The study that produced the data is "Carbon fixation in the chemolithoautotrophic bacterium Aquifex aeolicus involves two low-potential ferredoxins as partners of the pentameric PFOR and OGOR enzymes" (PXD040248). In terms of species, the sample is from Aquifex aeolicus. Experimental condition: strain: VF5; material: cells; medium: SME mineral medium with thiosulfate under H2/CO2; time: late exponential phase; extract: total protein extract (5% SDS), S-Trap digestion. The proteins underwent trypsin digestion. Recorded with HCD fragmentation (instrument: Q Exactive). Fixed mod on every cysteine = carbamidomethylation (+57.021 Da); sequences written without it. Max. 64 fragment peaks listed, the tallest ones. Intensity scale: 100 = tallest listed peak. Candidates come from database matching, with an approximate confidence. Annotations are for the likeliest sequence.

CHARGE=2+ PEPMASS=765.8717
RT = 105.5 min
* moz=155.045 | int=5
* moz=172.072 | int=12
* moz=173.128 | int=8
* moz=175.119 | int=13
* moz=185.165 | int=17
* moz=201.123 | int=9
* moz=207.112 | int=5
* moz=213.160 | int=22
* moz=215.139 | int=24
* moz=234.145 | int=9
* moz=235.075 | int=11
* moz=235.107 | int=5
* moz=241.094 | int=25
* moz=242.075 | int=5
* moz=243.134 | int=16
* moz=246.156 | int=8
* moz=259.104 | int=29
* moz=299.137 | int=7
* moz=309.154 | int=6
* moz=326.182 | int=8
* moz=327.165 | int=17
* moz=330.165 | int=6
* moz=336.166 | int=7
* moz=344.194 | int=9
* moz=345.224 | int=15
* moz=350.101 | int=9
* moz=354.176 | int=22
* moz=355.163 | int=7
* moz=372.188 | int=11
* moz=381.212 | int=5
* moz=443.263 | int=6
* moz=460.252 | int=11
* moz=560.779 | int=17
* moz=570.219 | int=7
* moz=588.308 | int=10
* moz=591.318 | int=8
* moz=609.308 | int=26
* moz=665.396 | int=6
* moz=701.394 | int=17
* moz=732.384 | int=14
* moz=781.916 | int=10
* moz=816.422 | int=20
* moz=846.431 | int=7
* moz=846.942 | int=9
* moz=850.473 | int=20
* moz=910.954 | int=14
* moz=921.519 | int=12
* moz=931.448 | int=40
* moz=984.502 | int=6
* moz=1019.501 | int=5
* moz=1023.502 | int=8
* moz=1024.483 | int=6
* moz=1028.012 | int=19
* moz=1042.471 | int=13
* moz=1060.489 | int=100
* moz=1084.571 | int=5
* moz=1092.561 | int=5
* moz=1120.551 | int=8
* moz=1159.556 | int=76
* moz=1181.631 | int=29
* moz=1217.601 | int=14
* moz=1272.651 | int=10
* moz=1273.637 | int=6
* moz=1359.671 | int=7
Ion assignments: y1 +R 175.119; y2 +A 246.156; y3 +V 345.224; y4 +D 460.252; y5 +Q 588.308; y6 +L 701.394; y7 +D 816.422; y8 +D 931.448; y9 +E 1060.489; y10 +V 1159.556; y11 +L 1272.651; y12 +S 1359.671; b2 +GN 172.072; b3 +S 259.104; b4 +L 372.188; y9-H2O 1042.471; b2-NH3 155.045; b3-H2O 241.094; b3-NH3 242.075; b4-H2O 354.176; b4-NH3 355.163; a4 344.194; SL-CO internal 173.128; LV-CO internal 185.165; SL internal 201.123; LV internal 213.160
First choice: GNSLVEDDLQDVAR (confident)
Error: -2.2 ppm; Explained intensity: 57%; Cleavages seen: 12 of 13; From protein: Phosphoglycerate kinase (pgk, O66519); Species: Aquifex aeolicus; Specificity: one end was not made by the enzyme